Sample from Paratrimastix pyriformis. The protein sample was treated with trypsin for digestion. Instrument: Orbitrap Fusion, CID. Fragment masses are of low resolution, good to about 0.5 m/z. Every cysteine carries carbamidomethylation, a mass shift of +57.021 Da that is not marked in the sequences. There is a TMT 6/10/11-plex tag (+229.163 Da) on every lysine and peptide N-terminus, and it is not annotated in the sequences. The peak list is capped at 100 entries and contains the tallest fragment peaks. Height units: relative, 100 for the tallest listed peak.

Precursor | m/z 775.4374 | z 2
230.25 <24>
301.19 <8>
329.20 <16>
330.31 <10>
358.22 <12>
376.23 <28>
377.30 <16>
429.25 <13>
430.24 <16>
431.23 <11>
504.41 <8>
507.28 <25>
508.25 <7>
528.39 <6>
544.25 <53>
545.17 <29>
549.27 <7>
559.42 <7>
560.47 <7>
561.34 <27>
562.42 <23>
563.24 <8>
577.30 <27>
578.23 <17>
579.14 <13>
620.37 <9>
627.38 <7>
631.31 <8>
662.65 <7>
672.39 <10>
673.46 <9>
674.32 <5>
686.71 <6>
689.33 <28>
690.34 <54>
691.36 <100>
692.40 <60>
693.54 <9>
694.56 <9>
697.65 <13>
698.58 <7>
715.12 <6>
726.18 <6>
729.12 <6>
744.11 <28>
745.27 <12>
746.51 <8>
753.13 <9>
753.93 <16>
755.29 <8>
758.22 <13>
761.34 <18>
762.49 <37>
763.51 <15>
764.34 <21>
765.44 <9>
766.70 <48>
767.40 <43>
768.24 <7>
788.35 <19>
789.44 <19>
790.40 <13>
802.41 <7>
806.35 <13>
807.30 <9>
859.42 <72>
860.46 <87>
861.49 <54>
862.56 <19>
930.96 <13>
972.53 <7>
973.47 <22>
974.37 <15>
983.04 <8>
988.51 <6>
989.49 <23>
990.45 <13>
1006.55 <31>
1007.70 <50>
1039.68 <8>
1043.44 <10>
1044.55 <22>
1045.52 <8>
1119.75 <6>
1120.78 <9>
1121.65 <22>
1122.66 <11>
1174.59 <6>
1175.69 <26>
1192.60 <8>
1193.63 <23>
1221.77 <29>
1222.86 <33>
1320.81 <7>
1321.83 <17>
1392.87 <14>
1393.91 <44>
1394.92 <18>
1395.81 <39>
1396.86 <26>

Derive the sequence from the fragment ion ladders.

Precursor (2+) at m/z 775.4374: neutral mass 1548.860 Da.

The y series goes from the C-terminus, and its starting value is water plus a proton (19.018):
y1 376.23: +357.21 = K(+229.16)
y2 507.28: +131.05 = M
y3 620.37: +113.09 = L/I
y4 691.36: +70.99 = A
y5 806.35: +114.99 = D
y7 1006.55: +200.20 = a gap that may be A + E, or L/I + S, or T + V (this step gives no order)
y8 1121.65: +115.10 = D
y9 1192.60: +70.95 = A
Going from the last y ion to the whole peptide (MH+): 357.27 = Q with the terminal +229.16

b-ion series, N-terminus onward, starting at 1.007 (a proton):
b1 358.22: +357.21 = Q with the terminal +229.16
b2 429.25: +71.03 = A
b3 544.25: +115.00 = D
b4 631.31: +87.06 = S
b6 859.42: +228.11 = a gap that may be D + L/I, or E + V, or M + P, or N + N (this step gives no order)
b8 1043.44: +184.02 = a gap that may be A + L/I, or P + S (this step gives no order)
Taking water and the last b ion from MH+ leaves 488.42 = a gap that may be K(+229.16) + M (this step gives no order)

Joining the ladders at b 631.31 and y 806.35: 113.21 = L/I

The assignment is QADSLDAIMK, and calculation gives its mass as 1548.859 Da. The masses do not tell L from I, so that choice is not read from the ladders.

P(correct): 99%
Identified fragments: 691.36: y4, 859.42: b6, 544.25: b3, 766.70: p-H2O^2+, 767.40: p-NH3^2+, 1006.55: y7, 376.23: y1, 561.34: y8^2+, 507.28: y2, 989.49: y7-NH3, 1121.65: y8, 789.44: y5-NH3, 806.35: y5, 990.45: y7-NH3 13C, 429.25: b2, 790.40: y5-NH3 13C, 358.22: b1, 1122.66: y8 13C, 1043.44: b8, 620.37: y3, 631.31: b4, 1192.60: y9, 508.25: y2 13C, 988.51: y7-H2O